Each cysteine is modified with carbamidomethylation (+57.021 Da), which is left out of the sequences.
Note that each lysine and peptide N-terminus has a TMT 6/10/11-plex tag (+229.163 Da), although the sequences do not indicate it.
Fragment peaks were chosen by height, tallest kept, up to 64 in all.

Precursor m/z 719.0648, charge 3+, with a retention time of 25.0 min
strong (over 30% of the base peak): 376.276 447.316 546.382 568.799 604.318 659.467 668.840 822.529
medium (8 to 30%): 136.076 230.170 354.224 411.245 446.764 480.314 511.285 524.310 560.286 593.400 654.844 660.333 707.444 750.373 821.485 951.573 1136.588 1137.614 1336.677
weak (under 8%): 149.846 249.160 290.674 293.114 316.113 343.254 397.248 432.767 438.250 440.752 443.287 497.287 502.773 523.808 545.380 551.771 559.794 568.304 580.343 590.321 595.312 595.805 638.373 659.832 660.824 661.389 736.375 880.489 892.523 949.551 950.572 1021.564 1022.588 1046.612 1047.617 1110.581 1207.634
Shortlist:
#1 AAAHLADTEPPTIFDK [good]
Mods: only the fixed ones; Chemical formula: C92[13C]8H157N21[15N]2O29; Precursor mass error: -0.0 ppm; Intensity explained: 9%; Bonds covered: 6 of 15; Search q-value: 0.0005; Species: Chlamydomonas reinhardtii; Precursor neutral mass: 2154.173 Da; Order taken from the database: A1-A3, L5-E9, P11-I13, F14-D15
Matched peaks:
376.276	y1+
230.170	tag ion
523.808	y7++
580.343	b4+
638.373	y3+
290.674	b4++
949.551	y6+
1046.612	y7+
443.287	b3+

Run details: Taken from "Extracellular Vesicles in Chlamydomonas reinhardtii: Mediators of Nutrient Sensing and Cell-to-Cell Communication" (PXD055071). The biological material was derived from Chlamydomonas reinhardtii. Recorded for this sample: material: extracellular vesicles from culture medium. Cleavage enzyme: trypsin. The peptide ions were fragmented by HCD; the mass spectrometer was Orbitrap Fusion.